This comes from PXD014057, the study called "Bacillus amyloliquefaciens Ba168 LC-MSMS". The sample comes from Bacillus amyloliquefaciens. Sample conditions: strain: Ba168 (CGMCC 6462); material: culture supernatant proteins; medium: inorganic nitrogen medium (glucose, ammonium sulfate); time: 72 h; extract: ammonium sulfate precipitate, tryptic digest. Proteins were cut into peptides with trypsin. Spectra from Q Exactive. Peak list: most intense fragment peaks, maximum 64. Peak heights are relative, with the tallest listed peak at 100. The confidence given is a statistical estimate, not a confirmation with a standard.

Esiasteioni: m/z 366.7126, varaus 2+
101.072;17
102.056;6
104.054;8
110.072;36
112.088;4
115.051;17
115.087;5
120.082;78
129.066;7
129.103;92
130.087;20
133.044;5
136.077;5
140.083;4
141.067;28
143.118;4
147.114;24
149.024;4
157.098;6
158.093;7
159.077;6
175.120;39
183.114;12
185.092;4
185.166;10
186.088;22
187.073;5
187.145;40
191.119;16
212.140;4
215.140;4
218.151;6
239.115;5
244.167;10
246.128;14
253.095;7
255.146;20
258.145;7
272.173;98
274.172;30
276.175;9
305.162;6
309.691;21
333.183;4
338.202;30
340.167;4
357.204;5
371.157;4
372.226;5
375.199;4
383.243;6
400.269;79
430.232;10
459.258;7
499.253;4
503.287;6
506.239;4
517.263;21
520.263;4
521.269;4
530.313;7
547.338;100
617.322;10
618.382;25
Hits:
* GGAFKPR (0.99)
Monoisotopic mass: 731.4079 Da
Explained intensity: 53%
Backbone bonds with an ion: 6 of 6
Order not shown by the fragments: none
Fragment ions: y1 = 175.120, y2 = 272.173, y3 = 400.269, y4 = 547.338, y4^2 = 274.172, y5^2 = 309.691, y6^2 = 338.202, b2 = 115.051, b3 = 186.088, y2-NH3 = 255.146, y3-NH3 = 383.243, y4-NH3 = 530.313, a3 = 158.093, int(GA-CO) = 101.072, int(GA) = 129.066, int(FK) = 276.175, R-NH3 immonium = 112.088, F immonium = 120.082